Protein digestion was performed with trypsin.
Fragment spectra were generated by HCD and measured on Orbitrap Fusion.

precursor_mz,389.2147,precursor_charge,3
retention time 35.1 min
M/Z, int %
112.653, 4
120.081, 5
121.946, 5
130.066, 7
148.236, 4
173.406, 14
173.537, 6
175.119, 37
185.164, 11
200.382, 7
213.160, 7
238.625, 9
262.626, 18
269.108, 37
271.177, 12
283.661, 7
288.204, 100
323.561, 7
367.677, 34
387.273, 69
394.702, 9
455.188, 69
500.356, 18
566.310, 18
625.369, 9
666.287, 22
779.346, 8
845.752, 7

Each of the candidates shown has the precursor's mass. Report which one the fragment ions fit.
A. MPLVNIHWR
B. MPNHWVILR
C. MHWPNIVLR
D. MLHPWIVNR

C. Looking at matched b and y ions, we get 1 for A, 4 for B, 7 for C and 1 for D.

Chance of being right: 99%
Assigned peaks: y1+ (175.119) | y2+ (288.204) | y3+ (387.273) | y4+ (500.356) | b2+ (269.108) | b3+ (455.188) | b5+ (666.287) | y2-NH3+ (271.177) | int(IV-CO) (185.164) | int(IV) (213.160)